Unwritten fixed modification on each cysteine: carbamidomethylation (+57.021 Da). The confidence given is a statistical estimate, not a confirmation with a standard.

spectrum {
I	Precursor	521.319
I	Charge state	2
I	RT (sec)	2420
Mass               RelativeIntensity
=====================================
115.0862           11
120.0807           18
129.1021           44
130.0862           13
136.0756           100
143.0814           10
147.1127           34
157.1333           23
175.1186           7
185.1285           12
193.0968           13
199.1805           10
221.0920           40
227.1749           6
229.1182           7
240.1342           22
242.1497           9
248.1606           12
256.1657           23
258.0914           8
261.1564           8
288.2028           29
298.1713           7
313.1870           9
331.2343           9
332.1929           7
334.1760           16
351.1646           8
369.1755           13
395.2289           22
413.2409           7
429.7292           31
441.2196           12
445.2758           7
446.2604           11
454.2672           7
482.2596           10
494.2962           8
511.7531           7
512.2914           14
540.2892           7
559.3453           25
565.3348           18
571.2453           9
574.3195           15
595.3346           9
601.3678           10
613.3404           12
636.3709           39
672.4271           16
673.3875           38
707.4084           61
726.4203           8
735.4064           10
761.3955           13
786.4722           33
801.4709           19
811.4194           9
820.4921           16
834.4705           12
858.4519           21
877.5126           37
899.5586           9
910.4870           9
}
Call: AAILVELANK
Match probability: 0.99
Modified residues: none
Intensity explained: 26%
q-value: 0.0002
Measured neutral mass: 1040.623 Da
Residues whose order the peaks leave open: none
Fragment matches: {"y1": 147.1127, "y2": 261.1564, "y3": 332.1929, "y4": 445.2758, "y5": 574.3195, "y6": 673.3875, "y7": 786.4722, "y8": 899.5586, "b2": 143.0814, "b3": 256.1657, "y1-H2O": 129.1021, "y1-NH3": 130.0862, "b9-H2O": 877.5126, "a2": 115.0862, "int. VELA": 413.2409}

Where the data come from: Sample source (organism): Scophthalmus maximus. Recorded for this sample: material: liver lipid droplets; time: 48 hours post-injection; treatment: PBS injection (control). The protease here was trypsin. MS2 spectra: HCD, acquired on Q Exactive HF.